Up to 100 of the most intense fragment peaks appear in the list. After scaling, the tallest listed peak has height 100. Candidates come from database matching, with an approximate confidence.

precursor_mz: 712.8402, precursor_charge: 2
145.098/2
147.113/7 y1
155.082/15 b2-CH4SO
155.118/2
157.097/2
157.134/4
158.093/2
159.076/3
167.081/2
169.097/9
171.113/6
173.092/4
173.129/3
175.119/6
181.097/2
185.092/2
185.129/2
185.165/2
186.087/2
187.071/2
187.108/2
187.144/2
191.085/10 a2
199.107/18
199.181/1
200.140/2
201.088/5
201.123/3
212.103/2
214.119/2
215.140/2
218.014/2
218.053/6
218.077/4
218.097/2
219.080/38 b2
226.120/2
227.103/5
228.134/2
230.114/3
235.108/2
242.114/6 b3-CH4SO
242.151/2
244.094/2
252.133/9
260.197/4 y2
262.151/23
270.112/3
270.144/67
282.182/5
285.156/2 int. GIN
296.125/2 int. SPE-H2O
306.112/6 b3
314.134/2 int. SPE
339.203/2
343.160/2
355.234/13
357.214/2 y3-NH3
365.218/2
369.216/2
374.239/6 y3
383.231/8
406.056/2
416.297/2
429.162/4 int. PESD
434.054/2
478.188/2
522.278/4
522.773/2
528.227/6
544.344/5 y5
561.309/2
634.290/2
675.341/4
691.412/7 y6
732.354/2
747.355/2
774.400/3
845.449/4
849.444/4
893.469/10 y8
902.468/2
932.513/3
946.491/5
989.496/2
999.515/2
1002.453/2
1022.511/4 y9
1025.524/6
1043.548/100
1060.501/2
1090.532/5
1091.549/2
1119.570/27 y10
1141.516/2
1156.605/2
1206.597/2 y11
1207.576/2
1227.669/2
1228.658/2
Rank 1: M[+15.9949]ASPESDFGINLK
Certainty: very high, 99%
Mods: oxidation on M1
Monoisotopic mass: 1423.6653 Da
Bond coverage: 9 of 12
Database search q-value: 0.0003
Protein: Neuroblast differentiation-associated protein AHNAK (AHNAK, Q09666)
Residues: 5550-5562
Neutral mass: 1423.666 Da
Order taken from the database: M1-A2, S6-D7, G9-I10

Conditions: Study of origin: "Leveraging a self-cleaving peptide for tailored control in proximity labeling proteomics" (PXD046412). Source organism: Homo sapiens. The sample: material: cells; extract: streptavidin pull-down of biotinylated proteins. Digestion of the proteins employed trypsin. The instrument in this experiment was Q Exactive HF. Where isotope peaks gave a fragment's charge, it was converted to its singly charged m/z.